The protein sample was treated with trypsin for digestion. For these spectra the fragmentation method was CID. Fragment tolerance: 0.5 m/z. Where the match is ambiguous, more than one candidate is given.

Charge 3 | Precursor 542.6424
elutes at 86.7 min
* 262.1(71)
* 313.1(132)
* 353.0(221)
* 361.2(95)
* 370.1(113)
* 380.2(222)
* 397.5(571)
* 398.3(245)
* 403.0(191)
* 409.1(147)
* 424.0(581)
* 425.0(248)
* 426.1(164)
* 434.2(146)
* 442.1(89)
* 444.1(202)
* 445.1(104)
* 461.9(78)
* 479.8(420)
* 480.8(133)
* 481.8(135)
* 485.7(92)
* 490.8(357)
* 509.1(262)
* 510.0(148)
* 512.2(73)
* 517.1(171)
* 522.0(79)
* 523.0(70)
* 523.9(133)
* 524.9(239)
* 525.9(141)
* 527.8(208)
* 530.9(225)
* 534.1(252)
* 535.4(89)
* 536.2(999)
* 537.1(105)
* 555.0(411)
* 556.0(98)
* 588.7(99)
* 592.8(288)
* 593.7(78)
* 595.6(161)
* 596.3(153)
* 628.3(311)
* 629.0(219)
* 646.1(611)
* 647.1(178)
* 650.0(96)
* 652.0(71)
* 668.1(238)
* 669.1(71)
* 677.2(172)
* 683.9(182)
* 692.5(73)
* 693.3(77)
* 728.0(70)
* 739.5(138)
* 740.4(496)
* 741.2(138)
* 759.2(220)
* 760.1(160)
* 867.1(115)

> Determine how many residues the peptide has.
14 amino acid residues.

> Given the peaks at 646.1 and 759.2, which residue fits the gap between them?
The step is 113.1; leucine or isoleucine (L/I) has residue mass 113.1 and matches it.

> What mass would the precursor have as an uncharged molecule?
1624.905 Da, i.e. (m/z − 1.00728) × 3.

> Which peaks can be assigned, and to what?
517.1 = y4; 646.1 = y5 +E; 759.2 = y6 +L; 380.2 = y6^2; 444.1 = y7^2 +Q; 479.8 = y8^2 +A; 536.2 = y9^2 +I; 592.8 = y10^2 +I; 628.3 = y11^2 +A; 692.5 = y12^2 +Q; 442.1 = b4; 668.1 = b6 +II; 867.1 = b8 +AQ; 434.2 = b8^2; 490.8 = b9^2 +L; 740.4 = b13^2; 353.0 = b3-H2O; 424.0 = b4-H2O; 370.1 = b7^2 or y3-H2O; 555.0 = b5 or b10^2; 647.1 = y5 iso1; 669.1 = b6 iso1

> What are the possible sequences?
ELQAIIAQLEEQLK
Est. probability: 99%
Also possible: nothing close

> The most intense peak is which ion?
The annotation at m/z 536.2 is y9^2, which stands for the last 9 residues (IAQLEEQLK), charge 2+.